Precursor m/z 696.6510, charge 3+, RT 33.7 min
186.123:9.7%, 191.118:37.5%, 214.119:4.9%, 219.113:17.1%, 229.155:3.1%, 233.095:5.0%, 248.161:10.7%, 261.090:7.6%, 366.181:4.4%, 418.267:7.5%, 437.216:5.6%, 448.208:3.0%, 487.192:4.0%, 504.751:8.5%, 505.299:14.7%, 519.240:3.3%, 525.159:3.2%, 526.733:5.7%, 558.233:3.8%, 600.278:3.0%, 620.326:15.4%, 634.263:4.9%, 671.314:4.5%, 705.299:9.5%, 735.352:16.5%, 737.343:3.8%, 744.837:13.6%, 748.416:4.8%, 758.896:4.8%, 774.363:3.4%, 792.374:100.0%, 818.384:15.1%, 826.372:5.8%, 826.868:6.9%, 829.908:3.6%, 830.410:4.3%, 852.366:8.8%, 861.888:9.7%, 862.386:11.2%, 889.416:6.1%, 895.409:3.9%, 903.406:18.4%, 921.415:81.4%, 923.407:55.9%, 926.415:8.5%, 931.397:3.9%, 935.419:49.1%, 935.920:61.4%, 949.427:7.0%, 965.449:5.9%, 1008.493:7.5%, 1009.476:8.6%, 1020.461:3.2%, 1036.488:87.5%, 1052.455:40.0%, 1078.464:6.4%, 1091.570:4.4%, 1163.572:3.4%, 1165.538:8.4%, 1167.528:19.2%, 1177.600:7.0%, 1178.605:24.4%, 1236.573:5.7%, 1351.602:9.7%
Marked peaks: {"248.161": "y2", "418.267": "y4", "505.299": "y5", "620.326": "y6", "735.352": "y7", "792.374": "y8", "921.415": "y9", "1052.455": "y10", "526.733": "y10 2+", "1165.538": "y11", "1236.573": "y12", "1351.602": "y13", "744.837": "y14 2+", "826.372": "y15 2+", "861.888": "y16 2+", "935.419": "y17 2+", "219.113": "b2", "366.181": "b3", "437.216": "b4", "600.278": "b5", "737.343": "b6", "852.366": "b7", "923.407": "b8", "1036.488": "b9", "1167.528": "b10", "774.363": "y8-H2O", "903.406": "y9-H2O", "926.415": "y17-H2O 2+", "191.118": "a2", "895.409": "a8", "1008.493": "a9", "233.095": "ME-CO internal", "261.090": "ME internal", "487.192": "AYHD internal", "826.868": "y15 2+ iso1", "862.386": "y16 2+ iso1", "935.920": "y17 2+ iso1"}
Possible peptides:
1) AFFAYHDALMEGDDSGLTK (high)
Monoisotopic mass: 2086.9306 Da
Error: +0.3 ppm
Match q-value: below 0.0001
Observed mass: 2086.931 Da
Residues whose order the peaks leave open: A1-F2, G16-L17, T18-K19

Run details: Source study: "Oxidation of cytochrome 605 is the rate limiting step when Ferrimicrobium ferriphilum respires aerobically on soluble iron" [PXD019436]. Derived from Ferrimicrobium acidiphilum DSM 19497. Conditions of this sample: strain: DSM 19497; material: cells. The peptides result from digestion with trypsin. The instrument in this experiment was Orbitrap Fusion; ions were fragmented by HCD.